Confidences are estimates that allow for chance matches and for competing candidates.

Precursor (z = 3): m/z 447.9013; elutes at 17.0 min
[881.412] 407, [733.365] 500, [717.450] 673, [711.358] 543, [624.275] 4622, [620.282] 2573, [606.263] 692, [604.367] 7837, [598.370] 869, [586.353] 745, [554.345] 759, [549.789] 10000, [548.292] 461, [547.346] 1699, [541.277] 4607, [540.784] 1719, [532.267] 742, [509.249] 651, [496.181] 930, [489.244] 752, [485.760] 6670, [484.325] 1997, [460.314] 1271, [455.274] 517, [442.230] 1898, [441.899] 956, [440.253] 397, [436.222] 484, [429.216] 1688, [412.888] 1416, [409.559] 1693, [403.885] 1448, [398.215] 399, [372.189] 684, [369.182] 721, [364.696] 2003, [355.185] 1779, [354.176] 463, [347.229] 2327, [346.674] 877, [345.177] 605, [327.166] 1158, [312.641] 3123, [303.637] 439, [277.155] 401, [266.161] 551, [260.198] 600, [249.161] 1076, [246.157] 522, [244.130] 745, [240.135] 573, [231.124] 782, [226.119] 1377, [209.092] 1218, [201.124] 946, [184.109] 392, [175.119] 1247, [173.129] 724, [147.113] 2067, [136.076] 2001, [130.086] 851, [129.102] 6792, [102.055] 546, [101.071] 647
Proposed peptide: DKQLEYSFRR
Est. probability: 99%
PTMs: none
Mass error: -1.2 ppm
Explained intensity: 40%
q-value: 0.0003
Taxon: Cellulophaga lytica
Measured neutral mass: 1340.682 Da
Residues whose order the peaks leave open: Y6-R9
Assignments: 175.119 = y1 +R | 364.696 = y5^2+ | 429.216 = y6^2+ +E | 485.760 = y7^2+ +L | 549.789 = y8^2+ +Q | 409.559 = y9^3+ +K | 244.130 = b2 +DK | 372.189 = b3 +Q | 548.292 = y4-17 | 711.358 = y5-17 | 540.784 = y8-18^2+ | 541.277 = y8-17^2+ | 226.119 = b2-18 | 354.176 = b3-18 | 441.899 = p-18^3+ | 442.230 = p-17^3+ | 101.071 = imm Q | 102.055 = imm E | 136.076 = imm Y

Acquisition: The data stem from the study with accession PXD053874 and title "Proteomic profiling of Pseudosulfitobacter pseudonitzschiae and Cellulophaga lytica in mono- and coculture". Species listed for the study: Cellulophaga lytica and Pseudosulfitobacter pseudonitzschiae. Experimental condition: material: cells from agar colonies; medium: RMAR agar (1.2% agar). Protease used: trypsin. The peptide ions were fragmented by HCD; the mass spectrometer was Orbitrap Exploris 480.